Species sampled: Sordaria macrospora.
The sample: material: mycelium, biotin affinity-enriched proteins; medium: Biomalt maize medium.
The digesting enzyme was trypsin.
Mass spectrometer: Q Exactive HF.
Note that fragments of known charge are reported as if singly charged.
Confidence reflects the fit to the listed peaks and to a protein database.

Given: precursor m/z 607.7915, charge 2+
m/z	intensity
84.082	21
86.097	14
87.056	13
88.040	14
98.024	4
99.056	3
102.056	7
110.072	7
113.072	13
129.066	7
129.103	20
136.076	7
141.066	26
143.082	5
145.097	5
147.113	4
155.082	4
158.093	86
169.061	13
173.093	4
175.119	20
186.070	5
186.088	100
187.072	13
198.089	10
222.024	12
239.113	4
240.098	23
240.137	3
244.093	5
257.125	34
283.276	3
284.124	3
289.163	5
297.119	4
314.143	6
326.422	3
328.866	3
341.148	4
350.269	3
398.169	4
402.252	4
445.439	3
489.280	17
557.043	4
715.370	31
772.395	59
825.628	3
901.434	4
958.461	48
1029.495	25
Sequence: NAAGEGPESINR
Chance of being right: 0.99
Elemental formula: C48H79N17O20
Theoretical neutral mass: 1213.5687 Da
Explained intensity: 75%
Bond coverage: 8 of 11
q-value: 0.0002
Taxon: Sordaria macrospora
Marked peaks: y1 at 175.119 | y2 at 289.163 | y4 at 489.280 | y6 at 715.370 | y7 at 772.395 | y8 at 901.434 | y9 at 958.461 | y10 at 1029.495 | b2 at 186.088 | b3 at 257.125 | b4 at 314.143 | b2-NH3 at 169.061 | b3-H2O at 239.113 | b3-NH3 at 240.098 | b4-NH3 at 297.119 | a1 at 87.056 | a2 at 158.093 | int. AG at 129.066 | int. AA at 143.082 | int. GP at 155.082 | int. GE at 187.072 | int. GEG at 244.093 | int. EGP at 284.124 | int. GEGP at 341.148 | L/I immonium at 86.097 | E immonium at 102.056